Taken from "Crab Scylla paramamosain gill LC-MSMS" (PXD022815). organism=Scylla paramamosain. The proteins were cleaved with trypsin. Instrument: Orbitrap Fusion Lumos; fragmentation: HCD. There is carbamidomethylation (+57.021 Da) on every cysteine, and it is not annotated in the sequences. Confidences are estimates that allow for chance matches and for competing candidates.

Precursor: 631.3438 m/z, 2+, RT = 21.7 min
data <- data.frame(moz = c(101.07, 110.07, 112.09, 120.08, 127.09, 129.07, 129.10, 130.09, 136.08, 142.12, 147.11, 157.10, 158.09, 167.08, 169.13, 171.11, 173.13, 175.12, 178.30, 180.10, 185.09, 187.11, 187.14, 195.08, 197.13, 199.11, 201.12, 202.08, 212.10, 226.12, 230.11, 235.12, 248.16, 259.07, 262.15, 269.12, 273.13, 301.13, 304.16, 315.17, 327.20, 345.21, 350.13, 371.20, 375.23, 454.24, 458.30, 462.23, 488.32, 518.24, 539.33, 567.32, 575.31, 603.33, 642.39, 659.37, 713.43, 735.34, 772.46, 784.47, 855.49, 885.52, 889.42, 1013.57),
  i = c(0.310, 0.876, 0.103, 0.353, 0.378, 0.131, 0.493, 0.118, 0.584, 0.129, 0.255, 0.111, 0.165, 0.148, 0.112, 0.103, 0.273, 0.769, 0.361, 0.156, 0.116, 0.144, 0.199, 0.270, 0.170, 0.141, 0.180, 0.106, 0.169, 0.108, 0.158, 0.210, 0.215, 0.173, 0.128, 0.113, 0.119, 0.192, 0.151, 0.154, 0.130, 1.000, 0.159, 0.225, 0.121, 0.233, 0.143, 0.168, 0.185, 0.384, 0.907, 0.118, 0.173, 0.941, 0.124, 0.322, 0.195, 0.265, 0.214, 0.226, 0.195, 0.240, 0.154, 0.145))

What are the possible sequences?
LTQM[+15.9949]ISNLPTK
Match confidence: near certain, 99%

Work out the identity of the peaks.
Q immonium at 101.07; y1-H2O at 129.10; y1-NH3 at 130.09; y1 at 147.11; a2 at 187.14; b2-H2O at 197.13; y2 at 248.16; internal-ISN at 315.17; y3-H2O at 327.20; y3 at 345.21; y4 at 458.30; y6 at 659.37; y7 at 772.46; y8-CH4SO at 855.49

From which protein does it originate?
beta-N-acetylhexosaminidase (O3P69_016133, A0AAW0SHX7), residues 359 to 369.

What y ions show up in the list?
y1, y2, y3, y4, y6 and y7.

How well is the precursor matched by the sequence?
Error in ppm: -1.4 (calculated m/z 631.3447).

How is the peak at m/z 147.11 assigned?
The ion y1 gives the peak at m/z 147.11; it corresponds to the last residue (K), charge 1+.